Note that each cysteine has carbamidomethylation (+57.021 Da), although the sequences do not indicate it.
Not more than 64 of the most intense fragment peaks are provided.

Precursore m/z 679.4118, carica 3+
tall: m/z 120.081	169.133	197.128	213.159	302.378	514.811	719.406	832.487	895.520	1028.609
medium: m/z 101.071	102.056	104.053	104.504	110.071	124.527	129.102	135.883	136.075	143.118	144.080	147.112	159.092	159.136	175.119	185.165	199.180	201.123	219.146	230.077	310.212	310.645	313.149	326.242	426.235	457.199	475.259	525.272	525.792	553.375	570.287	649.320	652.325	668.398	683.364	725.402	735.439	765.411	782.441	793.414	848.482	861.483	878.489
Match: VLILNDNLIPVLPTNLFK, 0.99
Molecular formula: C97H162N22O25; Calculated mass: 2035.2081 Da; Error: +2.7 ppm; Observed mass: 2035.214 Da
Assignments: 147.11: y1, 719.41: y6, 832.49: y7, 1028.61: y9, 514.81: y9²⁺, 213.16: b2, 326.24: b3, 553.38: b5, 668.40: b6, 782.44: b7, 895.52: b8, 129.10: y1-H2O, 765.41: b7-NH3, 878.49: b8-NH3, 185.17: a2, 169.13: internal PV-CO, 197.13: internal PV, 230.08: internal ND, 310.21: internal IPV, 313.15: internal PTN, 426.24: internal LPTN, 457.20: internal LNDN, 120.08: imm(F)

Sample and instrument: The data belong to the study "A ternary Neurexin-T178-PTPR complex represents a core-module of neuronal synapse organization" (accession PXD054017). Species in the dataset: Mus musculus and Rattus norvegicus. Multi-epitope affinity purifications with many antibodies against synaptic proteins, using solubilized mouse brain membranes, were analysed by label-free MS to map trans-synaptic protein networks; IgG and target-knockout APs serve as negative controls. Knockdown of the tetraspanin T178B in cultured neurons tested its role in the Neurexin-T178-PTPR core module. The sample: material: brain membrane fraction; treatment: none (input membranes); method: Q Exactive HF-X, HCD top25. Digestion of the proteins employed trypsin. These are HCD spectra.